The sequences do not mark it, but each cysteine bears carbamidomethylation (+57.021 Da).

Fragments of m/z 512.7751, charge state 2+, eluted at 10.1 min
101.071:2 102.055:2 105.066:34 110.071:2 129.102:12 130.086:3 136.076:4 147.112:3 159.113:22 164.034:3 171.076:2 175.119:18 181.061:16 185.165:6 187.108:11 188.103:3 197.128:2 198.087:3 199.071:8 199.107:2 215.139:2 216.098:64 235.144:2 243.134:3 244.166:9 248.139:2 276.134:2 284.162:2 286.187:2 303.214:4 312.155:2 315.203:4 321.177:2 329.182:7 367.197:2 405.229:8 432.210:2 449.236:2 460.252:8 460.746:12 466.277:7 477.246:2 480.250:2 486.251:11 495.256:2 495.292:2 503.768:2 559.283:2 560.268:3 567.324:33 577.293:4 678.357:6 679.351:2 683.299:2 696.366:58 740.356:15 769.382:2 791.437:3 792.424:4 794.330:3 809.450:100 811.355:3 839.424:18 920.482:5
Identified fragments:
y1 +R: 175.119
y2 +K: 303.214
y3 +Y: 466.277
y4 +T: 567.324
y5 +E: 696.366
y6 +L: 809.450
y6++: 405.229
b2 +SQ: 216.098
b3 +L: 329.182
y2-NH3: 286.187
y5-H2O: 678.357
y6-H2O: 791.437
y6-NH3: 792.424
y7-NH3: 920.482
y7-H2O++: 460.252
y7-NH3++: 460.746
b2-H2O: 198.087
b2-NH3: 199.071
b3-NH3: 312.155
a2: 188.103
precursor-H2O++: 503.768
internal LE-CO: 215.139
internal LE: 243.134
imm Q: 101.071
imm E: 102.055
imm Y: 136.076
Peptide call: SQLETYKR (high, 99%)
Mods: none
Formula: C44H73N13O15
Calculated mass: 1023.5349 Da
Intensity explained: 63%
Bond coverage: 6 of 7
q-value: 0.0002
Protein: Protein Hook homolog 3 (HOOK3, Q86VS8)
Residues: 366-373
Organism: Homo sapiens
Measured neutral mass: 1023.536 Da

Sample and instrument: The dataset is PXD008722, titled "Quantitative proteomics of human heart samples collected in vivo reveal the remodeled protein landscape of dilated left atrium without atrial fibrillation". The analysed material came from Homo sapiens. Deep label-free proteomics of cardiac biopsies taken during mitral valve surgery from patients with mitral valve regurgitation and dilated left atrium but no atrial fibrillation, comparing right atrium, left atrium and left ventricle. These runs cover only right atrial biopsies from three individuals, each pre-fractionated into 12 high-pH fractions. Conditions of this sample: material: right atrium biopsy; clinical group: mitral valve regurgitation; fraction: 6. Digestion protease: trypsin. These are HCD spectra acquired on Q Exactive.